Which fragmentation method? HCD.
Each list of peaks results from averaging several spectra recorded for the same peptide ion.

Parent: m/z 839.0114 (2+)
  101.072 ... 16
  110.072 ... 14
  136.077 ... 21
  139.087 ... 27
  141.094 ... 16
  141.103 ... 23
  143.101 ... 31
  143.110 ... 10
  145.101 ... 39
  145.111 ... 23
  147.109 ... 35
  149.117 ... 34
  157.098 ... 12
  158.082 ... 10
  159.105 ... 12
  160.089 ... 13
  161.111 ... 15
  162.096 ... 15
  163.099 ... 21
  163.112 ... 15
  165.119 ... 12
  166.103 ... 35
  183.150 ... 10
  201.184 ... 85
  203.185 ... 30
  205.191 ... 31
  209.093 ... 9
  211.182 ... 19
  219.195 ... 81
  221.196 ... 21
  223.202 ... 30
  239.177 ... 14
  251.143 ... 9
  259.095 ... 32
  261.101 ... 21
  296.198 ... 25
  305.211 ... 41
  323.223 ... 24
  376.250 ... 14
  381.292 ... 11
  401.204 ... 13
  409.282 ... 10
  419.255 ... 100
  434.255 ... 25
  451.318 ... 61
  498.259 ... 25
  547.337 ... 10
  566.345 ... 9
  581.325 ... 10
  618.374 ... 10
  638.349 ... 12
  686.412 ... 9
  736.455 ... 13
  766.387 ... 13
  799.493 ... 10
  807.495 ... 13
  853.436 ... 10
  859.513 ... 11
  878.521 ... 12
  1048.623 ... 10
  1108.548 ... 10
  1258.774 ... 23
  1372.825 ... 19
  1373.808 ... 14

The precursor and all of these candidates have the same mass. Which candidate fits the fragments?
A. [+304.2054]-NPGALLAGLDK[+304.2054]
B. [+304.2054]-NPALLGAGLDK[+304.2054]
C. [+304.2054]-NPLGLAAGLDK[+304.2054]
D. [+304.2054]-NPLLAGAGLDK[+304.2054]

Option C, [+304.2054]-NPLGLAAGLDK[+304.2054].

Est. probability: 99%
Identified fragments: 305.211 whole tag, 419.255 b(1)+, 451.318 y(1)+, 566.345 y(2)+, 686.412 b(4)+, 736.455 y(4)+, 799.493 b(5)+, 807.495 y(5)+, 878.521 y(6)+, 1048.623 y(8)+, 1258.774 y(10)+